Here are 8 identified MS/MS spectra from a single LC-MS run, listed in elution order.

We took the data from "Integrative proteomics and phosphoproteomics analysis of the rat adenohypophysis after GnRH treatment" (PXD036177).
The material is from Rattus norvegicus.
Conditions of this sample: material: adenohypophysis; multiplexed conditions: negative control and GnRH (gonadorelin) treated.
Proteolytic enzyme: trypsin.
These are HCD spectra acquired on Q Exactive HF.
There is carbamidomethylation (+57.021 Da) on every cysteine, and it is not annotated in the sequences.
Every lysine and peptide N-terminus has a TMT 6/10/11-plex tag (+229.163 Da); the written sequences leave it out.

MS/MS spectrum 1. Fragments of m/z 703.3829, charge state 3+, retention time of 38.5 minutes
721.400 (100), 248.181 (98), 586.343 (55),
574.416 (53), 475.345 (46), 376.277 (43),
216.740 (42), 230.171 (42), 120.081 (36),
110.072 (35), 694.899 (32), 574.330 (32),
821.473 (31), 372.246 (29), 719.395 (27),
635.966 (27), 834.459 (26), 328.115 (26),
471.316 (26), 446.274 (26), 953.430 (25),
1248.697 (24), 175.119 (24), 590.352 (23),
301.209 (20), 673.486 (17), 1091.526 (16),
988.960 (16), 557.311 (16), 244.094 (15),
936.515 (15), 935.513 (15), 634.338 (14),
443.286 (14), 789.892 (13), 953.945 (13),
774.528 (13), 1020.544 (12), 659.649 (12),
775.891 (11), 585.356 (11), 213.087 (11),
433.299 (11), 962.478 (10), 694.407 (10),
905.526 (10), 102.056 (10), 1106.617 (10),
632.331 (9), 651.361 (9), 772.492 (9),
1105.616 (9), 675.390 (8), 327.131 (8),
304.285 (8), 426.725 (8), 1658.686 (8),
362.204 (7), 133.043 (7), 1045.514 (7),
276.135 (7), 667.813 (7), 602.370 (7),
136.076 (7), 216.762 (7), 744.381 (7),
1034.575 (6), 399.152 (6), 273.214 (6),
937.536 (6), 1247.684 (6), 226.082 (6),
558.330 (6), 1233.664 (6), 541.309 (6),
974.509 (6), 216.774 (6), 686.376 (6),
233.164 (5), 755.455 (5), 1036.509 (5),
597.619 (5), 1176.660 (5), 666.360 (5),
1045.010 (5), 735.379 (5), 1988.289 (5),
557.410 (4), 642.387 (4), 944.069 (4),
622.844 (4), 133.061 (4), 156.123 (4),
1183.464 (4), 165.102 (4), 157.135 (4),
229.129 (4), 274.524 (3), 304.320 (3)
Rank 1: AAAFEDQENETVVVK
ID confidence: 99%
Lower-ranked matches: none found
PTMs: only the fixed ones
Chemical formula: C87[13C]8H152N20[15N]2O31
Residues whose order the peaks leave open: D6-Q7, N9-E10
Explained peaks:
- y1, 376.277
- y2, 475.345
- y3, 574.416
- y4, 673.486
- y5, 774.528
- b1, 301.209
- b2, 372.246
- b3, 443.286
- b4, 590.352
- b5, 719.395
- b7, 962.478
- b8, 1091.526
- y10-H2O++, 686.376
- a1, 273.214
- E immonium, 102.056
- F immonium, 120.081
- whole tag, 230.171

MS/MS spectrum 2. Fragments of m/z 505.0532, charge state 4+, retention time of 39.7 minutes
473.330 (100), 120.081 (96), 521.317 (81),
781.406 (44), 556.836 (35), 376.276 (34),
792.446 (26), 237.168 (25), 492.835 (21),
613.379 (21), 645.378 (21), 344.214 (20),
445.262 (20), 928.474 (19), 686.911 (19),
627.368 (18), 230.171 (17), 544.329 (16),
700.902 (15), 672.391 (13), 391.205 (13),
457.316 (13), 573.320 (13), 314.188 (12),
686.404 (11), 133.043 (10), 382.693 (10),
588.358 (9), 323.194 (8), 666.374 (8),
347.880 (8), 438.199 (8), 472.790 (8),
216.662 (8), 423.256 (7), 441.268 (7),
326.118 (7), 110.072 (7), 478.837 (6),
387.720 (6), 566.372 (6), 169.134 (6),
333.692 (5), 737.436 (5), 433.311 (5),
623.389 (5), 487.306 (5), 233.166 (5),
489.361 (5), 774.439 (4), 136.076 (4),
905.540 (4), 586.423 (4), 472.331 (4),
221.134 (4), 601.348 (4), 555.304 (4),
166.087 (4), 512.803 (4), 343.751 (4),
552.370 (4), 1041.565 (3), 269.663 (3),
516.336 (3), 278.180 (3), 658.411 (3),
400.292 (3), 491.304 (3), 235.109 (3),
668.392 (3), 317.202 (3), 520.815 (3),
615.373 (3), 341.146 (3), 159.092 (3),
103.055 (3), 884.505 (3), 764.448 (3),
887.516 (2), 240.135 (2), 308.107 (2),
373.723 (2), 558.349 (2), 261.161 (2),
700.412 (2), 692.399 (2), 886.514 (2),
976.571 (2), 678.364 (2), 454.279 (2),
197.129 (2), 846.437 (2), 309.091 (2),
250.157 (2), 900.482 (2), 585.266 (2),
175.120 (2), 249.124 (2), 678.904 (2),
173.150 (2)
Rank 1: SQVTFLAPVTRPDK
ID confidence: 99%
Lower-ranked matches: none found
PTMs: only the fixed ones
Chemical formula: C86[13C]8H155N21[15N]2O25
Residues whose order the peaks leave open: T10-R11
Explained peaks:
- y1, 376.276
- y2, 491.304
- y3, 588.358
- y5++, 423.256
- y6++, 472.790
- y7++, 521.317
- y7+++, 347.880
- y8++, 556.836
- y9++, 613.379
- y10++, 686.911
- y11++, 737.436
- b1, 317.202
- b2, 445.262
- b3, 544.329
- b4, 645.378
- b5, 792.446
- b7, 976.571
- y7-NH3++, 512.803
- b4-H2O, 627.368
- b5-H2O, 774.439
- b6-H2O, 887.516
- a3, 516.336
- a5, 764.448
- int. PV-CO, 169.134
- int. PV, 197.129
- int. FL-CO, 233.166
- int. TF, 249.124
- int. FL, 261.161
- int. PVTR, 454.279
- F immonium, 120.081
- whole tag, 230.171
Probably mixed in: NPPQDFLPK (3+, m/z 505.30): b2 441.268, y2 473.330, b4 666.374, b5 781.406, b6 928.474, b7 1041.565

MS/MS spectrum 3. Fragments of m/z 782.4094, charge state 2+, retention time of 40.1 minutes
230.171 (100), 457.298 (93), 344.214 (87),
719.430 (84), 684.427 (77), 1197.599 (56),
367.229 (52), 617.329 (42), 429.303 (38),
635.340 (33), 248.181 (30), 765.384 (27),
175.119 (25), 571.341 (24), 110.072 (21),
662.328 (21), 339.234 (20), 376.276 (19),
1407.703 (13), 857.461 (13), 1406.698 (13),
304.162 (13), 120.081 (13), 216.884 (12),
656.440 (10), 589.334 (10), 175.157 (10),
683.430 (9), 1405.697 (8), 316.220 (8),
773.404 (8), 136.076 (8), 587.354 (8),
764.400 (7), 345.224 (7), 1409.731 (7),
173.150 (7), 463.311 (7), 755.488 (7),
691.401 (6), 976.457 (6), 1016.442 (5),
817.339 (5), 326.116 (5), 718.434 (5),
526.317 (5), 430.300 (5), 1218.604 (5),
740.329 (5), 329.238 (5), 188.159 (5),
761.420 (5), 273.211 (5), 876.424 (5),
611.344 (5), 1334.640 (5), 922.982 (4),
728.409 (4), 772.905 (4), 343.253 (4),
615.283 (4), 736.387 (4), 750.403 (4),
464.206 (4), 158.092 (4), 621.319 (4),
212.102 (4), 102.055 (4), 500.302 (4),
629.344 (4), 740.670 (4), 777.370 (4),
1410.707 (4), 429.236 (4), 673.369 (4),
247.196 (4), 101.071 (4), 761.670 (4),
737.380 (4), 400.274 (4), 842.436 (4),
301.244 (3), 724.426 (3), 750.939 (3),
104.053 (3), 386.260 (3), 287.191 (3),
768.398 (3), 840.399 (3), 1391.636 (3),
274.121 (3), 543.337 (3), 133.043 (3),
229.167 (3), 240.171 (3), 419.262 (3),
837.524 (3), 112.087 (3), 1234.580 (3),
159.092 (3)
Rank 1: HPFILMYEER
ID confidence: 90%
Lower-ranked matches: none found
PTMs: only the fixed ones
Chemical formula: C70[13C]4H111N16[15N]O18S
Residues whose order the peaks leave open: P2-F3, M6-E8
Explained peaks:
- y1, 175.119
- y2, 304.162
- y6, 840.399
- y9, 1197.599
- b1, 367.229
- b3, 611.344
- b4, 724.426
- b5, 837.524
- b5++, 419.262
- y1-NH3, 158.092
- a1, 339.234
- parent-H2O++, 773.404
- E immonium, 102.055
- M immonium, 104.053
- H immonium, 110.072
- R-NH3 immonium, 112.087
- F immonium, 120.081
- Y immonium, 136.076
- whole tag, 230.171

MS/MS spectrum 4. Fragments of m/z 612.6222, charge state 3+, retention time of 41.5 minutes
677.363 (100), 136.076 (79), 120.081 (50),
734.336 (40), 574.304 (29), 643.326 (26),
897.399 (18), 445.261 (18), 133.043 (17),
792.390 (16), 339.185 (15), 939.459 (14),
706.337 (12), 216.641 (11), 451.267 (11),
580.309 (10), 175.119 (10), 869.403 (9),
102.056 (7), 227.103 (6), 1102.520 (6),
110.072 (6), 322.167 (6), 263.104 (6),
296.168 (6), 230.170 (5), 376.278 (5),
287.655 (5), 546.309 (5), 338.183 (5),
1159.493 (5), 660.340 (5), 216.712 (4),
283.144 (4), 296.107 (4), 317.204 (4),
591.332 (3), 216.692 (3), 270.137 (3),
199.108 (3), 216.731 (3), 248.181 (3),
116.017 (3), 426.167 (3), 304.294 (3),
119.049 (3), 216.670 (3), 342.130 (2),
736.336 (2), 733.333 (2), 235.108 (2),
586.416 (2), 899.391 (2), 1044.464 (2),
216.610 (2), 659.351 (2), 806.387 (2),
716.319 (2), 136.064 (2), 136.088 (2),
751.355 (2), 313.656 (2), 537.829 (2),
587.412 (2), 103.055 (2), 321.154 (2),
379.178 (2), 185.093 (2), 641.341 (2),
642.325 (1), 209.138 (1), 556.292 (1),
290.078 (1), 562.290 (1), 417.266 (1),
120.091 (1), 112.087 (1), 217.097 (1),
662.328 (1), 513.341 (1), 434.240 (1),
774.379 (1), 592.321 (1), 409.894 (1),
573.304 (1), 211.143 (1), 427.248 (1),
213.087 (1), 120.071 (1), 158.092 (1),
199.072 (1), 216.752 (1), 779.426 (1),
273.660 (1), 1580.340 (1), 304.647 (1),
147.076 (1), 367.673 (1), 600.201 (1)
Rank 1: SQECYFDPELYR
ID confidence: 99%
Lower-ranked matches: none found
PTMs: only the fixed ones
Chemical formula: C79[13C]4H119N18[15N]O26S
Residues whose order the peaks leave open: none
Explained peaks:
- y1, 175.119
- y2, 338.183
- y3, 451.267
- y4, 580.309
- y5, 677.363
- y5++, 339.185
- y6, 792.390
- y7, 939.459
- y8, 1102.520
- b1, 317.204
- b2, 445.261
- b3, 574.304
- b4, 734.336
- b5, 897.399
- b6, 1044.464
- b7, 1159.493
- y1-NH3, 158.092
- y2-NH3, 321.154
- y3-NH3, 434.240
- y5-H2O, 659.351
- y5-NH3, 660.340
- y6-H2O, 774.379
- b2-H2O, 427.248
- b3-H2O, 556.292
- b4-H2O, 716.319
- a2, 417.266
- a3, 546.309
- a4, 706.337
- a5, 869.403
- int. DP-CO, 185.093
- int. PE-CO, 199.108
- int. DP, 213.087
- int. PE, 227.103
- int. FD-CO, 235.108
- int. FD, 263.104
- int. DPE, 342.130
- int. YFD, 426.167
- E immonium, 102.056
- R-NH3 immonium, 112.087
- F immonium, 120.081
- C(cam) immonium, 133.043
- Y immonium, 136.076
- whole tag, 230.170

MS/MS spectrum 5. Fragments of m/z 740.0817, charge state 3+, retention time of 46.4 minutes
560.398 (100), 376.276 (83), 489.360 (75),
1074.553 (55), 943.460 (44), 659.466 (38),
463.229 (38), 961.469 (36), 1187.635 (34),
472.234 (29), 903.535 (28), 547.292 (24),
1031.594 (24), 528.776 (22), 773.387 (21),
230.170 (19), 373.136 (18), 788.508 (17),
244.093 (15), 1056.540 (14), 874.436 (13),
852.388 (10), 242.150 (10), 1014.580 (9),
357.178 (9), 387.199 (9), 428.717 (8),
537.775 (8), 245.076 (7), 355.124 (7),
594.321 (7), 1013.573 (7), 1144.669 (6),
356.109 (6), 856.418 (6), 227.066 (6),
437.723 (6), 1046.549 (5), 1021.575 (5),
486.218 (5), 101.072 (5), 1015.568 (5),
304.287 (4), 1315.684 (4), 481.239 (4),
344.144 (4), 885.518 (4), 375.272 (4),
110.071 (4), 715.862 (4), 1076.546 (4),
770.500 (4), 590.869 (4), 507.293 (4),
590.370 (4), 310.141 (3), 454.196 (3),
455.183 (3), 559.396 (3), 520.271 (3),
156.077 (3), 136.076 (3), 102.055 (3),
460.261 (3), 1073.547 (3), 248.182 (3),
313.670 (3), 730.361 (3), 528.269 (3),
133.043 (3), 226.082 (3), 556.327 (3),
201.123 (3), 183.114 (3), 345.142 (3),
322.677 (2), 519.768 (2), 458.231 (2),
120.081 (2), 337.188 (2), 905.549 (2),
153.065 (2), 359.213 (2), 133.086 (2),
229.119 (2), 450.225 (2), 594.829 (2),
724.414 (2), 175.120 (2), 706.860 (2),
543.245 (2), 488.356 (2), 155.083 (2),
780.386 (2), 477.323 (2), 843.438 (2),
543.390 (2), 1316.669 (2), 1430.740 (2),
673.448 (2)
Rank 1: ETSPETSLIQDEVALK
ID confidence: 99%
Lower-ranked matches: none found
PTMs: only the fixed ones
Chemical formula: C91[13C]8H166N20[15N]2O34
Residues whose order the peaks leave open: P4-E5
Explained peaks:
- y1, 376.276
- y2, 489.360
- y3, 560.398
- y4, 659.466
- y5, 788.508
- y6, 903.535
- y7, 1031.594
- y8, 1144.669
- b1, 359.213
- b2, 460.261
- b3, 547.292
- b5, 773.387
- b6, 874.436
- b7, 961.469
- b8, 1074.553
- b9, 1187.635
- b10, 1315.684
- y5-H2O, 770.500
- y6-H2O, 885.518
- y7-H2O++, 507.293
- b6-H2O, 856.418
- b7-H2O, 943.460
- b8-H2O, 1056.540
- int. SL-H2O, 183.114
- int. SL, 201.123
- int. DE-H2O, 227.066
- int. EV, 229.119
- int. IQ, 242.150
- int. QD, 244.093
- int. DE, 245.076
- int. DEV, 344.144
- int. QDE-H2O, 355.124
- int. IQD, 357.178
- int. QDE, 373.136
- int. IQDE, 486.218
- int. PETSL, 528.269
- Q immonium, 101.072
- E immonium, 102.055
- whole tag, 230.170

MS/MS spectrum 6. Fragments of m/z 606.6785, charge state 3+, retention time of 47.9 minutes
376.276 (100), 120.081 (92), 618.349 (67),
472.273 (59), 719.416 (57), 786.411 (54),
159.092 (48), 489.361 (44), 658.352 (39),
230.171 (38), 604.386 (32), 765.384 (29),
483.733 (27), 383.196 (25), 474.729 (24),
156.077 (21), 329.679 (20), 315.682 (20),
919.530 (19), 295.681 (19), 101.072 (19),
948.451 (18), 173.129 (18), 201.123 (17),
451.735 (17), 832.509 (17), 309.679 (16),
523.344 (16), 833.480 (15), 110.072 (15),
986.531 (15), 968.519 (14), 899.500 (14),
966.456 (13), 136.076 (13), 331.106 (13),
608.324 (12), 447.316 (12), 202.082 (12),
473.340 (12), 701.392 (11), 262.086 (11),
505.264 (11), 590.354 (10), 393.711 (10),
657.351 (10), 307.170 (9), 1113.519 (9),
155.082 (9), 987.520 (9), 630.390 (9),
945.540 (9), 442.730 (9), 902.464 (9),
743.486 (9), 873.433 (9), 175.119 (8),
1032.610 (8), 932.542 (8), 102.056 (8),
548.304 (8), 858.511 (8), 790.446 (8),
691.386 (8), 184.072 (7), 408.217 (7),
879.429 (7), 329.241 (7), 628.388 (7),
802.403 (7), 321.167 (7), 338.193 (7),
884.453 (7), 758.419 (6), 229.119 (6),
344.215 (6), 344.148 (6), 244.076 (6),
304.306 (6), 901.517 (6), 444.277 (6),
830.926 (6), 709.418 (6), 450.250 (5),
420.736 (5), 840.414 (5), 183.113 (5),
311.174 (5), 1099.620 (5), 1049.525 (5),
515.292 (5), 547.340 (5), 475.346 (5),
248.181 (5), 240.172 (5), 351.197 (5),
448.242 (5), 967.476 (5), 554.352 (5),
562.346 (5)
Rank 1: NQWQLSLDDLK
ID confidence: 99%
Lower-ranked matches: none found
PTMs: only the fixed ones
Chemical formula: C76[13C]8H134N18[15N]2O24
Residues whose order the peaks leave open: none
Explained peaks:
- y1, 376.276
- y2, 489.361
- y3, 604.386
- y4, 719.416
- y5, 832.509
- y6, 919.530
- y7, 1032.610
- b1, 344.215
- b2, 472.273
- b3, 658.352
- b4, 786.411
- b5, 899.500
- b6, 986.531
- b7, 1099.620
- y6-H2O, 901.517
- b6-H2O, 968.519
- a2, 444.277
- a4, 758.419
- int. LDD, 344.148
- Q immonium, 101.072
- W immonium, 159.092
- whole tag, 230.171

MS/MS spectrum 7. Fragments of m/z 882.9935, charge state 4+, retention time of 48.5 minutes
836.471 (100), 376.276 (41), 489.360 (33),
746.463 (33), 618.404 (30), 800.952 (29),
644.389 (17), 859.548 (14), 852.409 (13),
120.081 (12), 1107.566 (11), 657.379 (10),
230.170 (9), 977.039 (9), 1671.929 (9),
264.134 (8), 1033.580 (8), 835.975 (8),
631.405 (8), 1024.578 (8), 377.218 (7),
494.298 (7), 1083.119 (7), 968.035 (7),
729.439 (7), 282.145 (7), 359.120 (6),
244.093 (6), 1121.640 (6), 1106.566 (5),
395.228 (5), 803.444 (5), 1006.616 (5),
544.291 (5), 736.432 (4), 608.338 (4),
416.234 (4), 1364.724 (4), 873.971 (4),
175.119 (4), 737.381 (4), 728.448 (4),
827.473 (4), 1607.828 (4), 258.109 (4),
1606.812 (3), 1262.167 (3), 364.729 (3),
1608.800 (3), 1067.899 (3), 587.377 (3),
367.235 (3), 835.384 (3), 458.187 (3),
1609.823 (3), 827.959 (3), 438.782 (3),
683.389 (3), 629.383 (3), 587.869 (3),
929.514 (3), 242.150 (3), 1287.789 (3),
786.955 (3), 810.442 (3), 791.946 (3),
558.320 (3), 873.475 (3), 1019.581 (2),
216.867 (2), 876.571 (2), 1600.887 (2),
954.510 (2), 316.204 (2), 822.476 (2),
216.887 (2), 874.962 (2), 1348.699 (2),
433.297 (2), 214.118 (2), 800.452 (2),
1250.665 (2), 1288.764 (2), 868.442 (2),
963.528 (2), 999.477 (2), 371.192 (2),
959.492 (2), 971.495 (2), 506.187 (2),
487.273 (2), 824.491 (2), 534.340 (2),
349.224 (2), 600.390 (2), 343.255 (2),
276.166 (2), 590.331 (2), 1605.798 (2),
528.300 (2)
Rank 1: TTSKPSINPSEAPPSIVNEDFLQELK
ID confidence: 99%
Lower-ranked matches: none found
PTMs: only the fixed ones
Chemical formula: C149[13C]12H261N34[15N]3O50
Residues whose order the peaks leave open: T1-K4, P5-N8, P9-S10, P13-S15, N18-E19
Explained peaks:
- y1, 376.276
- y2, 489.360
- y3, 618.404
- y4, 746.463
- y5, 859.548
- y6, 1006.616
- y7, 1121.640
- y9, 1364.724
- y14++, 929.514
- b4++, 438.782
- b8++, 644.389
- b10++, 736.432
- b11, 1600.887
- b11++, 800.952
- b12, 1671.929
- b12++, 836.471
- b15++, 977.039
- b16++, 1033.580
- b17++, 1083.119
- b20++, 1262.167
- y3-H2O, 600.390
- y4-H2O, 728.448
- y4-NH3, 729.439
- y4-H2O++, 364.729
- b11-H2O++, 791.946
- b12-H2O++, 827.473
- b12-NH3++, 827.959
- b15-H2O++, 968.035
- b16-H2O++, 1024.578
- int. VN, 214.118
- int. LQ, 242.150
- int. NE, 244.093
- int. QE, 258.109
- int. PPS-H2O, 264.134
- int. PPS, 282.145
- int. NED, 359.120
- int. LQE, 371.192
- int. PPSI, 395.228
- int. VNED, 458.187
- int. PPSIV, 494.298
- int. NEDF, 506.187
- int. PPSIVN, 608.338
- int. SKPS, 629.383
- F immonium, 120.081
- whole tag, 230.170
Probably mixed in: GEAGIPAEFSIWTR (2+, m/z 881.97): y1 175.119, y2 276.166, b2 416.234, b3 487.273, b4 544.291, b5 657.379, b8 954.510, y9 1106.566

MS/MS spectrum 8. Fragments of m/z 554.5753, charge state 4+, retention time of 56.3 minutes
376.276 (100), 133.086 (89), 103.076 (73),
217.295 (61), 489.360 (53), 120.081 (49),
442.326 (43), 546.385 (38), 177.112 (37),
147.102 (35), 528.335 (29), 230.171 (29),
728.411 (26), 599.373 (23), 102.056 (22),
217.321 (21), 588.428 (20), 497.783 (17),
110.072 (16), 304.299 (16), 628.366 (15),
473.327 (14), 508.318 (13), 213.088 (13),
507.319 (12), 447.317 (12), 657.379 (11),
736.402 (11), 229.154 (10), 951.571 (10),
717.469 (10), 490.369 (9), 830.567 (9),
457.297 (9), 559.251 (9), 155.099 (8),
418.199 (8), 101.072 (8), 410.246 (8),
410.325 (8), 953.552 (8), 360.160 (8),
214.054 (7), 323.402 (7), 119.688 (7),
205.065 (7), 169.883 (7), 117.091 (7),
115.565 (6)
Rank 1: NLAAEPDFAQVLEVLK
ID confidence: 99%
Lower-ranked matches: none found
PTMs: only the fixed ones
Chemical formula: C96[13C]8H169N21[15N]2O29
Residues whose order the peaks leave open: N1-L2, P6-L12
Explained peaks:
- y1, 376.276
- y2, 489.360
- y3, 588.428
- y4, 717.469
- b2, 457.297
- b3, 528.335
- b4, 599.373
- b5, 728.411
- int. PDFAQ, 559.251
- Q immonium, 101.072
- E immonium, 102.056
- F immonium, 120.081
- whole tag, 230.171